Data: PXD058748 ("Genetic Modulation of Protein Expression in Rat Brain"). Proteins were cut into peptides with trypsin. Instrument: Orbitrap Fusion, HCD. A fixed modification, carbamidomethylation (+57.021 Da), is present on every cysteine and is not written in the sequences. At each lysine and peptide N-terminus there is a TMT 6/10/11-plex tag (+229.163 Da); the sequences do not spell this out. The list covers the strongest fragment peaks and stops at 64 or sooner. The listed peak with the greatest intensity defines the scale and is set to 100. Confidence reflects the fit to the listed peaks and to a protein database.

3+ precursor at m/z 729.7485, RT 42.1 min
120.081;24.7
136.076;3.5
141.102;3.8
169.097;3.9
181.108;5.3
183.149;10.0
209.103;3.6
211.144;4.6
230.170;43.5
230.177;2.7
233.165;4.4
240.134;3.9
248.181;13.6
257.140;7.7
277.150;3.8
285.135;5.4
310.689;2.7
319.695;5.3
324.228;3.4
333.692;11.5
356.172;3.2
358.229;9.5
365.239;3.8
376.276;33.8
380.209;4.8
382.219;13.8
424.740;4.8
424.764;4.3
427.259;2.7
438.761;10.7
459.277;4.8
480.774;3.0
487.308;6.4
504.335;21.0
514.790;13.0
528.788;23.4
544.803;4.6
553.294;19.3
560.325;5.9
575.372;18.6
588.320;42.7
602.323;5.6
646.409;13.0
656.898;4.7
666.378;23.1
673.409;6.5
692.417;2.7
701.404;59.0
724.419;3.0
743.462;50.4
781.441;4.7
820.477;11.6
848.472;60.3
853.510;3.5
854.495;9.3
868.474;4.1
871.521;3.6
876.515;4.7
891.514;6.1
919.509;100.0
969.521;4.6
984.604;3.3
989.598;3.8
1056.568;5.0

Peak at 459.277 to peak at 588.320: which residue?
Here the gap is 129.043, a match for glutamate (E) with its residue mass of 129.043.

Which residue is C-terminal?
Lysine, K.

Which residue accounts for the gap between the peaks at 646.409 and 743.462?
Delta = 97.053; match: proline (P) (residue mass 97.053).

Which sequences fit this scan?
QTELFAHFIQPAAQK (prob. 99%)

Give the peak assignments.
* 120.08 = immonium F
* 141.10 = internal PA-CO
* 169.10 = internal PA
* 181.11 = internal AH-CO
* 209.10 = internal AH
* 230.17 = cleaved tag
* 240.13 = internal PAA
* 257.14 = internal HF-CO
* 285.14 = internal HF
* 356.17 = internal FAH
* 358.23 = b1
* 376.28 = y1
* 459.28 = b2
* 487.31 = y2-NH3
* 504.34 = y2
* 528.79 = b7 2+
* 560.33 = a3
* 575.37 = y3
* 588.32 = b3
* 602.32 = b8 2+
* 646.41 = y4
* 673.41 = a4
* 701.40 = b4
* 743.46 = y5
* 820.48 = a5
* 848.47 = b5
* 854.50 = y6-NH3
* 871.52 = y6
* 891.51 = a6
* 919.51 = b6
* 984.60 = y7
* 1056.57 = b7

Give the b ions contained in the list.
b1, b2, b3, b4, b5, b6, b7 and b8.

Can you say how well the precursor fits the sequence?
Theoretical m/z 729.7491; mass error -0.8 ppm.

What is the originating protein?
SWI/SNF related, matrix associated, actin dependent regulator of chromatin, subfamily a, member 5 (Smarca5, A0A8I5ZQQ5), residues 97 to 111.

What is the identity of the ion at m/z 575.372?
Ion: y3. m/z: 575.372. Corresponds to the last 3 residues (AQK), charge 1+.